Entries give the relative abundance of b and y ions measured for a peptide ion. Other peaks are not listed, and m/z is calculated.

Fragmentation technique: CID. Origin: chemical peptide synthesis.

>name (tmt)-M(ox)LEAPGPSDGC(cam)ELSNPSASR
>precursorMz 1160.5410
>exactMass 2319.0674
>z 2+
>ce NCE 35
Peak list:
517.273 / 11 y5
619.332 / 16 b3
631.316 / 5 y6
690.369 / 16 b4
831.432 / 11 y8
1120.505 / 5 y10
1143.555 / 42 b9
1177.527 / 100 y11
1476.638 / 11 y14
1533.660 / 11 y15
1630.713 / 79 y16
1701.750 / 26 y17
1803.809 / 11 b15
//

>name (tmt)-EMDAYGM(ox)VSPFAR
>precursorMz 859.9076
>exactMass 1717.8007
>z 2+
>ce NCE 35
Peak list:
359.213 / 10 b1
490.253 / 17 b2
577.309 / 10 y5
605.280 / 100 b3
676.317 / 15 b4
823.413 / 10 y7
839.381 / 21 b5
880.435 / 6 y8
896.402 / 6 b6
1043.498 / 11 y9
1114.535 / 51 y10
1142.506 / 7 b8
1229.538 / 16 b9
1360.602 / 7 y12
1473.659 / 1 b11
1544.696 / 5 b12
//

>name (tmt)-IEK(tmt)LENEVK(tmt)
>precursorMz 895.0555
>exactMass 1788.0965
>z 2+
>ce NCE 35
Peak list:
343.254 / 3 b1
359.718 / 6 y4^2
376.276 / 100 y1
472.297 / 7 b2
475.344 / 23 y2
480.782 / 3 y6^2
593.366 / 1 b6^2
604.387 / 5 y3
657.887 / 19 b7^2
659.411 / 32 y7^2
707.421 / 23 b8^2
718.430 / 58 y4
723.932 / 16 y8^2
829.555 / 26 b3
847.472 / 36 y5
942.639 / 10 b4
960.556 / 14 y6
1071.681 / 46 b5
1185.724 / 20 b6
1314.767 / 52 b7
1317.814 / 13 y7
1413.835 / 31 b8
1446.857 / 16 y8
//

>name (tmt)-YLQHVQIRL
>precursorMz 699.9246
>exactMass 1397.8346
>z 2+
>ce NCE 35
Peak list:
288.203 / 3 y2
386.221 / 13 b4^2
393.234 / 20 b1
401.287 / 3 y3
435.755 / 9 b5^2
499.785 / 24 b6^2
503.811 / 1 y8^2
506.318 / 15 b2
529.346 / 9 y4
556.327 / 15 b7^2
628.414 / 10 y5
634.376 / 100 b3
765.473 / 21 y6
771.435 / 21 b4
870.503 / 18 b5
893.532 / 24 y7
998.562 / 9 b6
1006.616 / 26 y8
1111.646 / 6 b7
//

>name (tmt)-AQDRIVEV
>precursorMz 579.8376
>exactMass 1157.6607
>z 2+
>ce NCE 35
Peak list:
247.129 / 2 y2
301.207 / 12 b1
346.197 / 2 y3
350.701 / 41 b4^2
365.708 / 14 y6^2
407.243 / 18 b5^2
429.266 / 14 b2
429.738 / 3 y7^2
456.777 / 34 b6^2
521.298 / 100 b7^2
544.293 / 84 b3
615.382 / 71 y5
700.394 / 3 b4
730.409 / 5 y6
813.478 / 2 b5
858.468 / 10 y7
912.546 / 6 b6
1041.589 / 1 b7
//

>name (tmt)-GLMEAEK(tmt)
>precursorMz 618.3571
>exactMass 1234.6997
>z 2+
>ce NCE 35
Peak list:
287.192 / 33 b1
376.276 / 76 y1
400.276 / 55 b2
418.723 / 2 y5^2
475.265 / 1 y6^2
505.318 / 39 y2
531.316 / 45 b3
576.355 / 100 y3
660.359 / 89 b4
705.398 / 55 y4
731.396 / 36 b5
836.439 / 84 y5
860.439 / 67 b6
949.523 / 21 y6
//

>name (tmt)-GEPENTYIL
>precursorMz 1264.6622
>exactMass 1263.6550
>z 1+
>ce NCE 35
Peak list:
416.234 / 11 b2
513.287 / 1 b3
642.330 / 11 b4
756.373 / 13 b5
849.435 / 6 y7
857.420 / 20 b6
1020.484 / 69 b7
1133.568 / 100 b8
//

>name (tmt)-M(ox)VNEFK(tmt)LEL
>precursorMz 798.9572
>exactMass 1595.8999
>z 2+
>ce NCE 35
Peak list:
612.347 / 27 b6^2
668.889 / 9 b7^2
719.360 / 18 b4
731.486 / 9 y4
733.410 / 100 b8^2
878.555 / 9 y5
//

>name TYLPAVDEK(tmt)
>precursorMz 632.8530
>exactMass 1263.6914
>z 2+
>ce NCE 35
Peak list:
265.118 / 13 b2
376.276 / 11 y1
378.202 / 12 b3
444.255 / 100 y6^2
475.255 / 2 b4
500.797 / 30 y7^2
505.318 / 5 y2
546.292 / 4 b5
582.329 / 3 y8^2
620.345 / 18 y3
645.361 / 8 b6
719.414 / 5 y4
760.388 / 2 b7
790.451 / 4 y5
887.504 / 46 y6
889.430 / 4 b8
1000.588 / 3 y7
//

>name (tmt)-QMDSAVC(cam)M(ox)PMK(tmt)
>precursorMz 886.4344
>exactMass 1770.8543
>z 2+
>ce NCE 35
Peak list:
358.229 / 8 b1
376.276 / 11 y1
489.269 / 7 b2
507.316 / 3 y2
604.369 / 100 y3
691.328 / 7 b4
751.404 / 5 y4
762.365 / 14 b5
861.434 / 26 b6
911.435 / 11 y5
1010.503 / 7 y6
1021.464 / 13 b7
1081.541 / 4 y7
1168.573 / 45 y8
1265.553 / 2 b9
1283.599 / 5 y9
1396.593 / 6 b10
1414.640 / 6 y10
//